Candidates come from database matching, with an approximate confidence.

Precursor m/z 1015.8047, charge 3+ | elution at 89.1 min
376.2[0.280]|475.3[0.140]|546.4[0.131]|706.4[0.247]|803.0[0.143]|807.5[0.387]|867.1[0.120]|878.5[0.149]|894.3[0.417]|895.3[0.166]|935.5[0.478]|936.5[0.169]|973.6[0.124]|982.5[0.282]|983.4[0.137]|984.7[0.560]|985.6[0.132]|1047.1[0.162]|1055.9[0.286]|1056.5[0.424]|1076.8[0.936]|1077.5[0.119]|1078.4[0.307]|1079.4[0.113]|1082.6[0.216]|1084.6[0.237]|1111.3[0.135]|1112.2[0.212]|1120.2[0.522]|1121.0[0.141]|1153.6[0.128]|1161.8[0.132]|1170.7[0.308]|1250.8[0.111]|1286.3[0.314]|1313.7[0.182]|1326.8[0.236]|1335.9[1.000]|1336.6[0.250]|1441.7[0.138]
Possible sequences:
- HQGPC[Carbamidomethyl]DQAPSPC[Carbamidomethyl]LGVQC[Carbamidomethyl]AFGATC[Carbamidomethyl]AVK[TMT6plex]	firm, 99%
Elemental formula: C124[13C]4H202N37[15N]O40S4
Theoretical neutral mass: 3044.3928 Da
Precursor error: -0.2 ppm
Backbone bonds with an ion: 14 of 25
Source protein: Agrin (AGRN, O00468)
Residues: 457-482
Peak identities:
376.2[0.280] y(1)|475.3[0.140] y(2)|546.4[0.131] y(3)|706.4[0.247] y(4)|803.0[0.143] b(15)(2+)|807.5[0.387] y(5)|867.1[0.120] b(16)(2+)|878.5[0.149] y(6)|894.3[0.417] b(8)|895.3[0.166] b(8)+i|935.5[0.478] y(7)|936.5[0.169] y(7)+i|973.6[0.124] b(18)-H2O(2+)|982.5[0.282] b(18)(2+)|983.4[0.137] none|984.7[0.560] y(16)(2+)|985.6[0.132] none|1047.1[0.162] b(19)-H2O(2+)|1055.9[0.286] b(19)(2+)|1056.5[0.424] none|1076.8[0.936] y(18)(2+)|1077.5[0.119] none|1078.4[0.307] b(10)|1079.4[0.113] b(10)+i|1082.6[0.216] y(8)|1084.6[0.237] b(20)(2+)|1111.3[0.135] none|1112.2[0.212] y(19)(2+)|1120.2[0.522] b(21)(2+)|1121.0[0.141] none|1153.6[0.128] y(9)|1161.8[0.132] none|1170.7[0.308] b(22)(2+)|1250.8[0.111] b(23)(2+)|1286.3[0.314] b(24)(2+)|1313.7[0.182] y(10)|1326.8[0.236] none|1335.9[1.000] b(25)(2+)|1336.6[0.250] none|1441.7[0.138] y(11)

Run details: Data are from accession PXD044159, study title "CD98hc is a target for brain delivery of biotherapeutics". Source species: Homo sapiens. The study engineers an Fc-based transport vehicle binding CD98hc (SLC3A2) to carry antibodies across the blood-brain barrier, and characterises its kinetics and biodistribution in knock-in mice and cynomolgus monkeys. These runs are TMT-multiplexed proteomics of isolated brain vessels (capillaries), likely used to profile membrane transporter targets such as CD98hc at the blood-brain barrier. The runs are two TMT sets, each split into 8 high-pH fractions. The peptides result from digestion with trypsin. MS2 spectra: CID, acquired on Orbitrap Fusion. MS2 resolution: low (0.5 m/z tolerance).